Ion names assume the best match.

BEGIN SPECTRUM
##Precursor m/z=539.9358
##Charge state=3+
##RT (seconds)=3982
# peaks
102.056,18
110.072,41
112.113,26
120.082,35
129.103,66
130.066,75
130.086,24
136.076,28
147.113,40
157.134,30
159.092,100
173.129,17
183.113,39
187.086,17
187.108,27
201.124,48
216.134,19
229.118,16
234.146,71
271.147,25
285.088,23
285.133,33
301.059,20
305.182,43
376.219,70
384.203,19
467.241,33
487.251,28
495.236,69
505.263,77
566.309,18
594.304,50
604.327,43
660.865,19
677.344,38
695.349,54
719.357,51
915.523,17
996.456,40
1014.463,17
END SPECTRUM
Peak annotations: 159.092 Imm-W, 505.263 y5, 234.146 y2, 376.219 y4, 495.236 b4-H2O, 129.103 y1-H2O, 695.349 y12^2+, 719.357 y7, 594.304 b5-H2O, 201.124 a2, 305.182 y3, 604.327 y6, 110.072 Imm-H, 147.113 y1, 996.456 b8-H2O, 120.082 Imm-F, 285.133 internal FH, 487.251 y5-H2O, 130.086 y1-NH3, 384.203 internal VFH, 216.134 y2-H2O, 102.056 a1, 1014.463 b8, 229.118 b2
Matches:
  EVFHVTWDVEAASK: confident, 99%
Mods: none
Molecular formula: C74H108N18O23
Theoretical neutral mass: 1616.7835 Da
Bond coverage: 8 of 13
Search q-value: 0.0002
Protein match: Glutamine--fructose-6-phosphate aminotransferase [isomerizing] (glmS, Q18CK9)
Protein positions: 234-247
Taxon: Clostridioides difficile
Stretches of unproven order: E1-V2, F3-W7

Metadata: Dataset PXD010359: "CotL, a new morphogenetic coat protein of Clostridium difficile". Derived from Clostridioides difficile 630. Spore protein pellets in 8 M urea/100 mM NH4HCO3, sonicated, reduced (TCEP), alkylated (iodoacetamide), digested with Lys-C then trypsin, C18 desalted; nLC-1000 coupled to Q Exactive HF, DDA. Experimental condition: strain: 630; material: spores; extract: total spore proteins, urea 8 M. The digesting enzyme was trypsin. Data were collected with HCD fragmentation on Q Exactive HF.